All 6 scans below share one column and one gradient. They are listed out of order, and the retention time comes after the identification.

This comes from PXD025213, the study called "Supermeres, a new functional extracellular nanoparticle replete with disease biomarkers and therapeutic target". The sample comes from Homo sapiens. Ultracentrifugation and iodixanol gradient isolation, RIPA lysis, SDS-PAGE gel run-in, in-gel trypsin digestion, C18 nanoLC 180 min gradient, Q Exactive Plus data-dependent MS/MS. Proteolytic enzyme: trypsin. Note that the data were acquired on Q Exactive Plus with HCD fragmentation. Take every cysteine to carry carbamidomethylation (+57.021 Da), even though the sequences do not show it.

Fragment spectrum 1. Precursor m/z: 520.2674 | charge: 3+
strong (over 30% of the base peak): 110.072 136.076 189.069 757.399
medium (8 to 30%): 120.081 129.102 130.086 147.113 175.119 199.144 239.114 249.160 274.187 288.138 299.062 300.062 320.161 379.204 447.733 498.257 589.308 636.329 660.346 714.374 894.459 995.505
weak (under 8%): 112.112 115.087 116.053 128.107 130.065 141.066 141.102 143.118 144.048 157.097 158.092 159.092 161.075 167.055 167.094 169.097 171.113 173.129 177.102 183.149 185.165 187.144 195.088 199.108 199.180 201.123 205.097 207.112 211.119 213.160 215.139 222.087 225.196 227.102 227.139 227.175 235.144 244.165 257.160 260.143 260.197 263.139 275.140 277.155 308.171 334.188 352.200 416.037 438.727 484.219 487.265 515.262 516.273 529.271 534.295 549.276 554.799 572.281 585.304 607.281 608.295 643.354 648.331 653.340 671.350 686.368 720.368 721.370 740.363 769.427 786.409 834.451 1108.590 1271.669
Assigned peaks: y1 +R = 175.119 | y2 +V = 274.187 | y4 +WE = 589.308 | y5 +A = 660.346 | y6 +P = 757.399 | y6++ = 379.204 | y7 +H = 894.459 | y7++ = 447.733 | y8 +T = 995.505 | y8++ = 498.257 | y9 +I = 1108.590 | y9++ = 554.799 | y10++ +Y = 636.329 | y12++ +GV = 714.374 | b2 +MG = 189.069 | b3 +V = 288.138 | y1-NH3 = 158.092 | y2-NH3 = 257.160 | y4-NH3 = 572.281 | y7-H2O++ = 438.727 | a2 = 161.075 | a3 = 260.143 | int GV-CO = 129.102 | int PA-CO = 141.102 | int GV = 157.097 | int PA = 169.097 | int IT-CO = 187.144 | int TH-CO = 211.119 | int IT = 215.139 | int VY-CO = 235.144 | int TH = 239.114 | int YI-CO = 249.160 | int VY = 263.139 | int YI = 277.155 | int GVY = 320.161 | int ITH-H2O = 334.188 | int ITH = 352.200 | int PAWE = 484.219 | int YITH = 515.262 | immonium H = 110.072 | immonium Y = 136.076 | immonium W = 159.092
Ranked matches:
#1 MGVYITHPAWEVR | firm
Elution time: 74.9 minutes

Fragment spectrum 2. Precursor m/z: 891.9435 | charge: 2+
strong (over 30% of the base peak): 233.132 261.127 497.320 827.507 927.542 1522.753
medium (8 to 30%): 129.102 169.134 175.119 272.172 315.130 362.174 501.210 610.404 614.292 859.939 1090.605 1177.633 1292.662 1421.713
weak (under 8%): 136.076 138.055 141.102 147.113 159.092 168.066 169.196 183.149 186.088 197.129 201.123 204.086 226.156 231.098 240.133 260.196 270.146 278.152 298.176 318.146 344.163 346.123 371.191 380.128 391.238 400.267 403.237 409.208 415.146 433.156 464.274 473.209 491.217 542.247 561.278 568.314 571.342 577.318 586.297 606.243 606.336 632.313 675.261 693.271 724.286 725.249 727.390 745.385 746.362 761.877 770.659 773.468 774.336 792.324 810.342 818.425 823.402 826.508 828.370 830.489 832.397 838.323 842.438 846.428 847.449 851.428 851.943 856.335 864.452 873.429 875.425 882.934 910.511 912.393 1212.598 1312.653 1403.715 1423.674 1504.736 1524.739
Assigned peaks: y1 +R = 175.119 | y2 +P = 272.172 | y3 +K = 400.267 | y4 +P = 497.320 | y5 +I = 610.404 | y6 +Y = 773.468 | y7 +G = 830.489 | y8 +P = 927.542 | y8++ = 464.274 | y9 +Y = 1090.605 | y10 +S = 1177.633 | y11 +D = 1292.662 | y12 +E = 1421.713 | y13 +T = 1522.753 | y13++ = 761.877 | y14++ +I = 818.425 | b2 +M[+15.9949]I = 261.127 | b3 +T = 362.174 | b4 +E = 491.217 | b5 +D = 606.243 | b6 +S = 693.271 | b7 +Y = 856.335 | y8-NH3 = 910.511 | y13-H2O = 1504.736 | b2-CH4SO = 197.129 | b3-CH4SO = 298.176 | b3-H2O = 344.163 | b4-H2O = 473.209 | b5-CH4SO = 542.247 | b6-H2O = 675.261 | b7-H2O = 838.323 | a2 = 233.132 | p-CH4SO++ = 859.939 | p-H2O++ = 882.934 | int PK = 226.156 | int TE = 231.098 | int YPG = 318.146 | int TED = 346.123 | int TEDS = 433.156 | immonium Y = 136.076
Ranked matches:
#1 M[+15.9949]ITEDSYPGYIPKPR | firm
Elution time: 59.4 minutes

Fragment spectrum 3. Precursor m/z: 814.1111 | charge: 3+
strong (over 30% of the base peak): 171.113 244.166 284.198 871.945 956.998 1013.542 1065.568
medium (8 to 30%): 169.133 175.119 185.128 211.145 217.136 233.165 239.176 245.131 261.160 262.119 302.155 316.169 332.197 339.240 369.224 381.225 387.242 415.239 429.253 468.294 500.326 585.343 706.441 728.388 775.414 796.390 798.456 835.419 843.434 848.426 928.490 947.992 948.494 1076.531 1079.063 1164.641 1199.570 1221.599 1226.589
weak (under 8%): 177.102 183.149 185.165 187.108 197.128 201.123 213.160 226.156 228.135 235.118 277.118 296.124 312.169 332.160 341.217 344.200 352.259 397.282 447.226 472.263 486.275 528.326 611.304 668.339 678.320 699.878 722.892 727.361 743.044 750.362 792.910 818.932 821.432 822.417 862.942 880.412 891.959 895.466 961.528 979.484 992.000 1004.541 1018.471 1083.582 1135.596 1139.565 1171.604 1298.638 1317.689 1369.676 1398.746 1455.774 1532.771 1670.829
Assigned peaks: y2 +PK = 244.166 | y3 +H = 381.225 | y6 +ASE = 668.339 | y7 +Q = 796.390 | y8 +V = 895.466 | y10 +GL = 1065.568 | y11 +V = 1164.641 | y13 +PH = 1398.746 | y13++ = 699.878 | y14 +G = 1455.774 | y14++ = 728.388 | y15++ +E = 792.910 | y16++ +T = 843.434 | y17++ +G = 871.945 | y18++ +I = 928.490 | y19++ +G = 956.998 | y20++ +L = 1013.542 | y21++ +M = 1079.063 | y22++ +L = 1135.596 | b2 +VA = 171.113 | b3 +L = 284.198 | b4 +M = 415.239 | b5 +L = 528.326 | b6 +G = 585.343 | y2-H2O = 226.156 | y17-H2O++ = 862.942 | y19-H2O++ = 947.992 | y19-NH3++ = 948.494 | y20-H2O++ = 1004.541 | a4 = 387.242 | a5 = 500.326 | int AL = 185.128 | int LV-CO = 185.165 | int LV = 213.160 | int LM-CO = 217.136 | int VQ = 228.135 | int PH = 235.118 | int LM = 245.131 | int MLG = 302.155 | int ALM = 316.169 | int LVQ = 341.217 | int ALML = 429.253
Ranked matches:
#1 VALMLGIGTEGPHVGLVQASEHPK | firm
Elution time: 85.8 minutes

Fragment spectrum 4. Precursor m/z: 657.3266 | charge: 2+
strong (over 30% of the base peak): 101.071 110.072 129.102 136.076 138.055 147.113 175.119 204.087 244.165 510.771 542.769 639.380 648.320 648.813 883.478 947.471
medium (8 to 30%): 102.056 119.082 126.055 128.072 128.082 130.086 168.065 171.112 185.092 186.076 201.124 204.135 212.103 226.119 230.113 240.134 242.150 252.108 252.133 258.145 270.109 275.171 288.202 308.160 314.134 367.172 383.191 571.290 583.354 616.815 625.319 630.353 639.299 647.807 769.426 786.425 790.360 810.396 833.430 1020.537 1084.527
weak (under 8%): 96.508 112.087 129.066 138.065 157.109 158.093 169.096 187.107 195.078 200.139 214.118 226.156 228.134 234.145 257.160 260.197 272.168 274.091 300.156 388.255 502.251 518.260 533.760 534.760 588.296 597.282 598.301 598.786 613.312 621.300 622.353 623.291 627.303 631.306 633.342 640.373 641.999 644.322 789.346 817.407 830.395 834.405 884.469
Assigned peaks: y1 +R = 175.119 | y2 +I = 288.202 | y7 = 833.430 | y8 +N = 947.471 | y9 +H = 1084.527 | y9++ = 542.769 | b2 +TQ = 230.113 | b3 +H = 367.172 | y1-H2O = 157.109 | y1-NH3 = 158.093 | y7-CH4SO = 769.426 | y8-CH4SO = 883.478 | y9-CH4SO = 1020.537 | y9-CH4SO++ = 510.771 | b2-H2O = 212.103 | p-CH4SO++ = 625.319 | p-H2O++ = 648.320 | p-NH3++ = 648.813 | immonium Q = 101.071 | immonium H = 110.072 | immonium R-NH3 = 112.087
Ranked matches:
#1 TQHNGM[+15.9949]NNIIR | firm
Elution time: 26.4 minutes

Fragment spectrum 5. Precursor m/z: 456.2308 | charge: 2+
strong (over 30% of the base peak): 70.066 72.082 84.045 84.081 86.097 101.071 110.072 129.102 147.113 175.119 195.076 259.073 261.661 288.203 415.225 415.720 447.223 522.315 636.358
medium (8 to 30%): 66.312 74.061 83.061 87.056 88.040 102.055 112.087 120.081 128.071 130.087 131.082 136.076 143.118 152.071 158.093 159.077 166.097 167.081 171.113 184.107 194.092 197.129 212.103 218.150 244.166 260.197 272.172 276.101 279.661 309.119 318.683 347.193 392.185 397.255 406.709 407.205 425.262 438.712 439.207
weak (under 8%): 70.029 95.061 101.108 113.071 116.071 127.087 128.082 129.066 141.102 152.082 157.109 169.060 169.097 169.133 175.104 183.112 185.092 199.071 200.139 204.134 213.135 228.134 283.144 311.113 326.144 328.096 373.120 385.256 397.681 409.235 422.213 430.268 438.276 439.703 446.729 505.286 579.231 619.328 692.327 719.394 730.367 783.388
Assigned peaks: y1 +R = 175.119 | y2 +I = 288.203 | y3 +H = 425.262 | y4 +P = 522.315 | y4++ = 261.661 | y5 +N = 636.358 | y5++ = 318.683 | y6 +M[+15.9949] = 783.388 | b2 +QM[+15.9949] = 276.101 | y1-H2O = 157.109 | y1-NH3 = 158.093 | y4-NH3 = 505.286 | y5-NH3 = 619.328 | y6-CH4SO = 719.394 | b2-CH4SO = 212.103 | b2-NH3 = 259.073 | b3-CH4SO = 326.144 | b3-NH3 = 373.120 | a1 = 101.071 | p-H2O++ = 447.223 | immonium P = 70.066 | immonium Q-NH3 = 84.045 | immonium L/I = 86.097 | immonium N = 87.056 | immonium H = 110.072 | immonium R-NH3 = 112.087
Ranked matches:
#1 QM[+15.9949]NPHIR | firm
Elution time: 17.6 minutes

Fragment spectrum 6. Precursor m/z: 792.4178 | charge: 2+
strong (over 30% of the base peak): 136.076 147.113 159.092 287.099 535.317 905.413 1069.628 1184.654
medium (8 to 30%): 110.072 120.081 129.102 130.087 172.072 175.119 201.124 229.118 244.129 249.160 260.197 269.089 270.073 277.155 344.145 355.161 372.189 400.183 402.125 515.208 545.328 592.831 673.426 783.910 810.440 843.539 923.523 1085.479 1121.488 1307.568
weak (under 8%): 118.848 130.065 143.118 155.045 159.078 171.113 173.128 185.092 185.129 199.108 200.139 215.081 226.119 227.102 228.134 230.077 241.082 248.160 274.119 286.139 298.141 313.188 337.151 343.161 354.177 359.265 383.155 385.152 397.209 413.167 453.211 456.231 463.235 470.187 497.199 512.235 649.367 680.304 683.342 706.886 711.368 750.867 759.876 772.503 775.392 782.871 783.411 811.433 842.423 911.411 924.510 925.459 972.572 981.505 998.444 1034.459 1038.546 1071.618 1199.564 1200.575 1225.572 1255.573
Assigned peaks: y1 +K = 147.113 | y2 +L = 260.197 | y3 +V = 359.265 | y5 +GE = 545.328 | y6 +K = 673.426 | y9 +EAV = 972.572 | y10 +P = 1069.628 | y10++ = 535.317 | y11 +D = 1184.654 | y11++ = 592.831 | y12++ +I = 649.367 | y13++ +D = 706.886 | b2 +GN = 172.072 | b3 +D = 287.099 | b4 +I = 400.183 | b5 +D = 515.208 | b9 = 911.411 | b12 +KGE = 1225.572 | y1-H2O = 129.102 | y1-NH3 = 130.087 | b2-NH3 = 155.045 | b3-H2O = 269.089 | b3-NH3 = 270.073 | b4-NH3 = 383.155 | b5-H2O = 497.199 | a4 = 372.189 | p-H2O++ = 783.411 | p-NH3++ = 783.910 | int AV-CO = 143.118 | int AV = 171.113 | int PE-CO = 199.108 | int DI-CO = 201.124 | int PE = 227.102 | int DI = 229.118 | int ND = 230.077 | int GEV = 286.139 | int PEA = 298.141 | int NDI = 343.161 | int DID = 344.145 | int PEAV = 397.209 | int DPEA = 413.167
Ranked matches:
#1 GNDIDPEAVKGEVLK | firm
Elution time: 62.9 minutes